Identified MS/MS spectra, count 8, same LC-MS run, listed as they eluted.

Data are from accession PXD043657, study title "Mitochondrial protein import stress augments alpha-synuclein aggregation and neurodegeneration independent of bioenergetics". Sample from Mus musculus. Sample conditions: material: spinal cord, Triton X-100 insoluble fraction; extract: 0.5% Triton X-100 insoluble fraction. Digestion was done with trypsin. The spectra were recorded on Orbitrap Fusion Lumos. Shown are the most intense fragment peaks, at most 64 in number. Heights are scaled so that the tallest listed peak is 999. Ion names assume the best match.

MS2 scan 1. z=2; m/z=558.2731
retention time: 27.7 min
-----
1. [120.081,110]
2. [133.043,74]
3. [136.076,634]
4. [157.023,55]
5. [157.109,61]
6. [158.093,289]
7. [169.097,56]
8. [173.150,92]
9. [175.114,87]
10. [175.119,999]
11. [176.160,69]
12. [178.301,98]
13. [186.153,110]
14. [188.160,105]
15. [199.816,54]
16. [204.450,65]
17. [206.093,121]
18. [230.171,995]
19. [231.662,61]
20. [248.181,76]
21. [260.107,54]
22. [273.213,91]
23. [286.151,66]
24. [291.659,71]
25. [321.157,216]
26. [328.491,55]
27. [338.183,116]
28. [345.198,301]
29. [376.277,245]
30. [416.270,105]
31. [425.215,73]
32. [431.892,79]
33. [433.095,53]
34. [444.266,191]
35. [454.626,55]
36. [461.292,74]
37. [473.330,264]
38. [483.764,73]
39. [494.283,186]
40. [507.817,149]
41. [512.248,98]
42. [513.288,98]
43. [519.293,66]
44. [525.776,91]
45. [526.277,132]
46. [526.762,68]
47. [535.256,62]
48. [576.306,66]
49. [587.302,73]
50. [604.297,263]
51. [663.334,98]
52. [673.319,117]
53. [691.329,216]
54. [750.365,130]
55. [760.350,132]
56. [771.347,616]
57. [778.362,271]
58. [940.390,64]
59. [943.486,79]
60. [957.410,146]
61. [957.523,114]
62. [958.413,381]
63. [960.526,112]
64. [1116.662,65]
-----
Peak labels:
  175.119 y1
  338.183 y2
  425.215 y3
  512.248 y4
  771.347 y6
  345.198 b1
  444.266 b2
  604.297 b3
  691.329 b4
  778.362 b5
  157.109 y1-H2O
  158.093 y1-NH3
  321.157 y2-NH3
  673.319 b4-H2O
  760.350 b5-H2O
  416.270 a2
  576.306 a3
  663.334 a4
  750.365 a5
  260.107 internal VC(cam)
  133.043 C(cam) immonium
  136.076 Y immonium
  230.171 whole tag
Candidates, best first: {"(tmt)-DVC(cam)SSYR": "99%"}
Chemical formula: C43[13C]4H75N12[15N]O16S
Calculated monoisotopic mass: 1114.5280 Da
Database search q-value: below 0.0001

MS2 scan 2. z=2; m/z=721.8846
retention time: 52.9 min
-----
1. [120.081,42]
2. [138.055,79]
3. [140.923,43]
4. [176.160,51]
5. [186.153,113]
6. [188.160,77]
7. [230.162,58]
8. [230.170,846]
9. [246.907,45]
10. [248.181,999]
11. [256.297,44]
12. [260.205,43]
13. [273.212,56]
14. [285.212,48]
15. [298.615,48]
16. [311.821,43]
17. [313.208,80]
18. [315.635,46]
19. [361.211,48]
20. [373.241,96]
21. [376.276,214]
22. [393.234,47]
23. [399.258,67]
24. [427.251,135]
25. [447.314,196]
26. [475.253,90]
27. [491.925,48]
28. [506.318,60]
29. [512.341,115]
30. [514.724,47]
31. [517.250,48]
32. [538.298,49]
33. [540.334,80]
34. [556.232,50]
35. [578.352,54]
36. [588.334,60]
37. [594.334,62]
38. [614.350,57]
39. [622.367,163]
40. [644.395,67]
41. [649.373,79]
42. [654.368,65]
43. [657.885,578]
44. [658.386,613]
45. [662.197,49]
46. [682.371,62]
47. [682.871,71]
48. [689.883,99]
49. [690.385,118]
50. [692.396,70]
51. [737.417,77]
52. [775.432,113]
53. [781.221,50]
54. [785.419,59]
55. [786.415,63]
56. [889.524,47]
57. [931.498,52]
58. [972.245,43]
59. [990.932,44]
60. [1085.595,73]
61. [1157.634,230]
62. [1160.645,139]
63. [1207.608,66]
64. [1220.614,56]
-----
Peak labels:
  376.276 y1
  447.314 y2
  361.211 b1
  475.253 b2
  588.334 b3
  644.395 y4-CH4SO
  690.385 y4-H2O
  785.419 b5-CH4SO
  689.883 p-CH4SO^2
  230.170 whole tag
Candidates, best first: {"(tmt)-MNLM(ox)NM(ox)AK(tmt)": "85%"}
Chemical formula: C54[13C]8H109N13[15N]2O17S3
Calculated monoisotopic mass: 1441.7497 Da
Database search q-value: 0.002

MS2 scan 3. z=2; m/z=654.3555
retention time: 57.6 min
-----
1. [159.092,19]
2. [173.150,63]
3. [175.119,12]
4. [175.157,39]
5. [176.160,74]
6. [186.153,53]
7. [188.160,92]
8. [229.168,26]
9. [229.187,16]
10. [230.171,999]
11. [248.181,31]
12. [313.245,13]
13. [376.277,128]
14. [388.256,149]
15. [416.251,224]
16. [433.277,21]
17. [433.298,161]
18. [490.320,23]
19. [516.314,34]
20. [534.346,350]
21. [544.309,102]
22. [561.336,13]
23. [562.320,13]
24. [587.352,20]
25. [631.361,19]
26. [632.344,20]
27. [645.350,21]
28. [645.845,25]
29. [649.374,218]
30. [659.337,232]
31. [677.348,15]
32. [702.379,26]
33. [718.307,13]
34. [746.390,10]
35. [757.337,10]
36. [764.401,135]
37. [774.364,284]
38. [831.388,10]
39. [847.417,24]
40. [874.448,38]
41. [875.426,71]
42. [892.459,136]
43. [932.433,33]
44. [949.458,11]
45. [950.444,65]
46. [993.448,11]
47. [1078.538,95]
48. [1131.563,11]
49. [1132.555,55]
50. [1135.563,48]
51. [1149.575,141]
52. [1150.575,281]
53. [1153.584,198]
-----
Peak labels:
  376.277 y1
  433.298 y2
  534.346 y3
  649.374 y4
  764.401 y5
  892.459 y6
  416.251 b1
  544.309 b2
  659.337 b3
  774.364 b4
  932.433 b6
  631.361 y4-H2O
  632.344 y4-NH3
  746.390 y5-H2O
  874.448 y6-H2O
  757.337 b4-NH3
  388.256 a1
  516.314 a2
  645.350 p-H2O^2
  645.845 p-NH3^2
  159.092 W immonium
  230.171 whole tag
Candidates, best first: {"(tmt)-WQDDTGK(tmt)": "99%"}
Chemical formula: C52[13C]8H92N12[15N]2O18
Calculated monoisotopic mass: 1306.6923 Da
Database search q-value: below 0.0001

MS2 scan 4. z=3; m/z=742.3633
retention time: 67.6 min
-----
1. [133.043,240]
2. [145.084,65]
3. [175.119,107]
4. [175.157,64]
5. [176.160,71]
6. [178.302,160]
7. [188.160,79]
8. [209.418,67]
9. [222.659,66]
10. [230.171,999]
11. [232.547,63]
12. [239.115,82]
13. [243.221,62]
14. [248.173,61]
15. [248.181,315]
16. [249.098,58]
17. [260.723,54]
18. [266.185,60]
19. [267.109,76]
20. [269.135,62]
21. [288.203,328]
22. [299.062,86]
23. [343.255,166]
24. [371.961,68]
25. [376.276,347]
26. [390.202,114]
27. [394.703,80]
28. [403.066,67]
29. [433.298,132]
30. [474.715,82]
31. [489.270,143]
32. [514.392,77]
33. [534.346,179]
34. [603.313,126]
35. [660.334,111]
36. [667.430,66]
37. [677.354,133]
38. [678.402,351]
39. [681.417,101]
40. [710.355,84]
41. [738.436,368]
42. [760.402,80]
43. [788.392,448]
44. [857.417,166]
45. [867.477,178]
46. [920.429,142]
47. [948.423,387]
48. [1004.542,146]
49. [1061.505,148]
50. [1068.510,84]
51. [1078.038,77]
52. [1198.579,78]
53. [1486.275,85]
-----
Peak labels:
  376.276 y1
  433.298 y2
  534.346 y3
  681.417 y4
  738.436 y5
  867.477 y6
  1004.542 y7
  390.202 b1
  489.270 b2
  603.313 b3
  660.334 b4
  788.392 b5
  948.423 b6
  1061.505 b7
  760.402 a5
  920.429 a6
  133.043 C(cam) immonium
  230.171 whole tag
Candidates, best first: {"(tmt)-C(cam)VNGQC(cam)IC(cam)HEGFTGK(tmt)": "99%"}
Chemical formula: C87[13C]8H151N25[15N]2O28S3
Calculated monoisotopic mass: 2224.0593 Da
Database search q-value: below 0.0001

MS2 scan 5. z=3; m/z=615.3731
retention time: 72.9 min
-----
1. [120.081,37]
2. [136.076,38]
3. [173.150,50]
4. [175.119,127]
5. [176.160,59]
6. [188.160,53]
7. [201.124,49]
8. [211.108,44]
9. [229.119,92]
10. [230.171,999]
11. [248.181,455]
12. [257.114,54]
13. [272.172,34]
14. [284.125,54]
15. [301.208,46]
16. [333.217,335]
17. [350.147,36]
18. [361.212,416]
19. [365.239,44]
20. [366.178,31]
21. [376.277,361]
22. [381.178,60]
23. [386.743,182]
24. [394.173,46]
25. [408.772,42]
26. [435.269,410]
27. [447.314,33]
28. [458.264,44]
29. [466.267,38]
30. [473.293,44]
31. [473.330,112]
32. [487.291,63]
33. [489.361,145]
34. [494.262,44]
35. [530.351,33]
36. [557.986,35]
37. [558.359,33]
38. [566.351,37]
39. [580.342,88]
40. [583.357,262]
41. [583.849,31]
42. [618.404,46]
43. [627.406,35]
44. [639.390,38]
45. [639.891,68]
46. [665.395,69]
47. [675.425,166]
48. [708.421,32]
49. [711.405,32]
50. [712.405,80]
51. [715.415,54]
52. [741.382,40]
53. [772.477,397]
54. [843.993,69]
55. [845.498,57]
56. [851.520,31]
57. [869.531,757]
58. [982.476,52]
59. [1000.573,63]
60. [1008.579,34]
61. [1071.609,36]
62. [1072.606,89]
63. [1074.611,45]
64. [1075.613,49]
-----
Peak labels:
  175.119 y1
  772.477 y7
  386.743 y7^2
  1000.573 y9
  487.291 b4^2
  580.342 b6^2
  665.395 b8^2
  230.171 whole tag
Candidates, best first: {"(tmt)-K(tmt)QEEVSAVVLQR": "90%"}
Chemical formula: C75[13C]8H144N20[15N]2O24
Calculated monoisotopic mass: 1843.0933 Da
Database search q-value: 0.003

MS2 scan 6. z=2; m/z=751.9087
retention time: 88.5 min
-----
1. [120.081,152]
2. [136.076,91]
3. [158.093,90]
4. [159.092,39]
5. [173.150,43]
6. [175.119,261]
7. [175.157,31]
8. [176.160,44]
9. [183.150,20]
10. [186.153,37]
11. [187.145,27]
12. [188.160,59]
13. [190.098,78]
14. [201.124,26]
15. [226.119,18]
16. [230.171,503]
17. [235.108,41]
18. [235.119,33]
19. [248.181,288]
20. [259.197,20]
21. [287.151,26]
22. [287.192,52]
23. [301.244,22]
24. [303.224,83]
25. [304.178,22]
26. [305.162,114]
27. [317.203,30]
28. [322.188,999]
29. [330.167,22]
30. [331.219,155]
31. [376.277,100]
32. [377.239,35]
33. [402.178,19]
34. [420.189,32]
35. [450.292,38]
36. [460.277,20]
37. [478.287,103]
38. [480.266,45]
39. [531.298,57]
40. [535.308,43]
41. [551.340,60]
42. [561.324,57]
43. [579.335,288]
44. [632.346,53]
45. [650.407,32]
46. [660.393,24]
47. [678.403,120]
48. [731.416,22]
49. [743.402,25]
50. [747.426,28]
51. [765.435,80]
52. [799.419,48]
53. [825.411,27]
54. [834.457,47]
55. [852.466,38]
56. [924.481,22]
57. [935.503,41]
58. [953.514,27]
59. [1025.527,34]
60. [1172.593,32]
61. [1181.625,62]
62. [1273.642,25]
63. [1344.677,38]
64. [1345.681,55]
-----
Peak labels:
  175.119 y1
  322.188 y2
  825.411 y7
  924.481 y8
  1025.527 y9
  1172.593 y10
  331.219 b1
  478.287 b2
  579.335 b3
  678.403 b4
  765.435 b5
  852.466 b6
  953.514 b7
  1181.625 b9
  158.093 y1-NH3
  304.178 y2-H2O
  305.162 y2-NH3
  420.189 y3-NH3
  460.277 b2-H2O
  561.324 b3-H2O
  660.393 b4-H2O
  747.426 b5-H2O
  834.457 b6-H2O
  935.503 b7-H2O
  303.224 a1
  450.292 a2
  551.340 a3
  650.407 a4
  201.124 internal TV
  330.167 internal TLD
  120.081 F immonium
  230.171 whole tag
Candidates, best first: {"(tmt)-TFTVSSTLDFR": "99%"}
Chemical formula: C65[13C]4H108N15[15N]O21
Calculated monoisotopic mass: 1501.7979 Da
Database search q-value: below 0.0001

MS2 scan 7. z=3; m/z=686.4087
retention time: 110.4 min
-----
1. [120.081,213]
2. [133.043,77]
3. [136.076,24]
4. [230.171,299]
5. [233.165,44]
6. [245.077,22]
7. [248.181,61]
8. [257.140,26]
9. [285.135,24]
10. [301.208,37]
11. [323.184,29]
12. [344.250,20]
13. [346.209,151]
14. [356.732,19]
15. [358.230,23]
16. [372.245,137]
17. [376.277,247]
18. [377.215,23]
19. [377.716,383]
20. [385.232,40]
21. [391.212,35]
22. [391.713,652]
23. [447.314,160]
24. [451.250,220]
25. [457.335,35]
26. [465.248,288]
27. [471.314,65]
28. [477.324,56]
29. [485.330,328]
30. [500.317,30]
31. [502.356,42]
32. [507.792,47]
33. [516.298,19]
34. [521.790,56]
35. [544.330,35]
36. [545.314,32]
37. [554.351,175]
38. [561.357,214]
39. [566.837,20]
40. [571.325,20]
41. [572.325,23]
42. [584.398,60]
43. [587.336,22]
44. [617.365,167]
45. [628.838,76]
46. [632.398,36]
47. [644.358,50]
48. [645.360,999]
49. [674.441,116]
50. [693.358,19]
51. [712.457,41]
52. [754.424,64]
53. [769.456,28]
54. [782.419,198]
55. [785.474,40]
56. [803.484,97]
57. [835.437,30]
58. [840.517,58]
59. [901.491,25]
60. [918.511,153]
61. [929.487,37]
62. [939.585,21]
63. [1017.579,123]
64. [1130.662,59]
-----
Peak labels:
  376.277 y1
  477.324 y2
  835.437 y5
  358.230 b1
  471.314 b2
  584.398 b3
  712.457 b4
  840.517 b5
  939.585 b6
  230.171 whole tag
Candidates, best first: {"(tmt)-QLLQQVLAVDQDTK(tmt)": "90%"}
Chemical formula: C85[13C]8H159N21[15N]2O28
Calculated monoisotopic mass: 2056.1934 Da
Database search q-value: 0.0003
Likely co-fragmented peptide: (tmt)-AALC(cam)HFIVDELNAK(tmt) (3+, m/z 687.05): b2 372.245, y2 447.314, b3 485.330, y3 561.357, b4 645.360, y4 674.441, b5 782.419, y5 803.484, y6 918.511, b6 929.487, y7 1017.579, y8 1130.662

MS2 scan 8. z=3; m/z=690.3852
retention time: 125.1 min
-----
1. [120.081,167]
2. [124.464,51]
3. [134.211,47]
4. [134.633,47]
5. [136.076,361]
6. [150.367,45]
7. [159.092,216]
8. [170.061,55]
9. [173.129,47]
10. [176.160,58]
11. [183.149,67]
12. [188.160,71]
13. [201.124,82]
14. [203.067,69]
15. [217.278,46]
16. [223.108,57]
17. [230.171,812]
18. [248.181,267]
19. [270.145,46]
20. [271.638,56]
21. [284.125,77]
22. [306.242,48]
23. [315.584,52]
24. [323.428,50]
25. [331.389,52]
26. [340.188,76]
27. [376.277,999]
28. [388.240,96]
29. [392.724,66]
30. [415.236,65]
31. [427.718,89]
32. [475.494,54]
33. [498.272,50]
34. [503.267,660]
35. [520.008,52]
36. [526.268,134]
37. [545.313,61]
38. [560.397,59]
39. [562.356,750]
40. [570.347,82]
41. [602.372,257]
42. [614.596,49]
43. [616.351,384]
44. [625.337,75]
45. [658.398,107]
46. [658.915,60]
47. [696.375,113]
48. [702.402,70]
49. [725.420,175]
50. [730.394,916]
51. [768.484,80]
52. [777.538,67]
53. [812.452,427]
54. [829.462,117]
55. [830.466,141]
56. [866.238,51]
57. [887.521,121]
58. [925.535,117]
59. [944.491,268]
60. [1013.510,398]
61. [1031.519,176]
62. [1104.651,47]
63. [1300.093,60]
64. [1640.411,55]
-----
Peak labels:
  376.277 y1
  562.356 y2
  725.420 y3
  812.452 y4
  925.535 y5
  388.240 b2
  503.267 b3
  616.351 b4
  730.394 b5
  829.462 b6
  944.491 b7
  1031.519 b8
  1013.510 b8-H2O
  702.402 a5
  173.129 internal SI-CO
  201.124 internal SI
  203.067 internal DS
  136.076 Y immonium
  159.092 W immonium
  230.171 whole tag
Candidates, best first: {"(tmt)-SADLNVDSIISYWK(tmt)": "99%"}
Chemical formula: C89[13C]8H151N19[15N]2O28
Calculated monoisotopic mass: 2068.1247 Da
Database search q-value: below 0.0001